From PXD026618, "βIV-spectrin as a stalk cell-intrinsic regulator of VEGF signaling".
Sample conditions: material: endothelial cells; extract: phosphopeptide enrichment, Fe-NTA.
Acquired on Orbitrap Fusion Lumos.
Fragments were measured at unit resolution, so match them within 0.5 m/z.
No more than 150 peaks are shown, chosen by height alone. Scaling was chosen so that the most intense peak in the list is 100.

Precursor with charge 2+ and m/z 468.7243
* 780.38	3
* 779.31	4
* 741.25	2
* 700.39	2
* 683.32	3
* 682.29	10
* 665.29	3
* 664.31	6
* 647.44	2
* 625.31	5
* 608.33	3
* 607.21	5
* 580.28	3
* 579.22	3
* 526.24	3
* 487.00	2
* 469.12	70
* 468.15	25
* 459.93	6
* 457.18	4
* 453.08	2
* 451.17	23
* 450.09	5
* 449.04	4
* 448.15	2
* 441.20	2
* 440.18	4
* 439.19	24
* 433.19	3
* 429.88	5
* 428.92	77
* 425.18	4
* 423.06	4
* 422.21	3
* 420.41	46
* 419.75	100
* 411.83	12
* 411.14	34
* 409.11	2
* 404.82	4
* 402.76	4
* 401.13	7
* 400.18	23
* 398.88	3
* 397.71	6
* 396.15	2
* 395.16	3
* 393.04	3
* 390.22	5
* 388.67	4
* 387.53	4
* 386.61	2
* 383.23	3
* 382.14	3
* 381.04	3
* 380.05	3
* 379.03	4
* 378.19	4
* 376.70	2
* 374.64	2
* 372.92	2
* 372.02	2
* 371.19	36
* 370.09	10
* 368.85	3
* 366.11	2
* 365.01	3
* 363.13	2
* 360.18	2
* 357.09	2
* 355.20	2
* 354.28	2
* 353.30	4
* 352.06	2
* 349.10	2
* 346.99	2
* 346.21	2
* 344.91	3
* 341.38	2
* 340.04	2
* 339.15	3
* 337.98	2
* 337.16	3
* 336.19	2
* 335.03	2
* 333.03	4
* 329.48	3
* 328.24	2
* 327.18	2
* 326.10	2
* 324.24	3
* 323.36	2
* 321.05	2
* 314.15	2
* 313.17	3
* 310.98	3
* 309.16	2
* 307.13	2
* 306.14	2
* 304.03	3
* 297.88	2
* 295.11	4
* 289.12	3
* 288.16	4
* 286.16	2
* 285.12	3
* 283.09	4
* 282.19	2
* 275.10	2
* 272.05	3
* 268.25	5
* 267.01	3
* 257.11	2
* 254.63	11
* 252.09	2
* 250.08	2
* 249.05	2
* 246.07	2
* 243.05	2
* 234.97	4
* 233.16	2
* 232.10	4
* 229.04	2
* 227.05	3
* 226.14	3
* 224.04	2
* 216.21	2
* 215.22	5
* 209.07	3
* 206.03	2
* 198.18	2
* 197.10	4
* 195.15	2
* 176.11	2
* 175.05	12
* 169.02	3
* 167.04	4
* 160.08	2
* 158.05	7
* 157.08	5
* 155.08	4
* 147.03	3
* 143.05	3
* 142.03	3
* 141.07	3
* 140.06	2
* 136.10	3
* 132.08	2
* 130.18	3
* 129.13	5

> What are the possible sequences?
{"RGVGS[+79.9663]PAGR": 0.99}

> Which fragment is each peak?
175.05 (y1), 232.10 (y2), 370.09 (b4), 400.18 (y4), 401.13 (y4 iso1), 419.75 (parent-H3PO4^2+), 439.19 (b5-H3PO4), 440.18 (b5-H3PO4 iso1), 526.24 (y6-H3PO4), 625.31 (y7-H3PO4), 664.31 (b8-H3PO4), 665.29 (b8-H3PO4 iso1), 682.29 (y8-H3PO4), 683.32 (y8-H3PO4 iso1)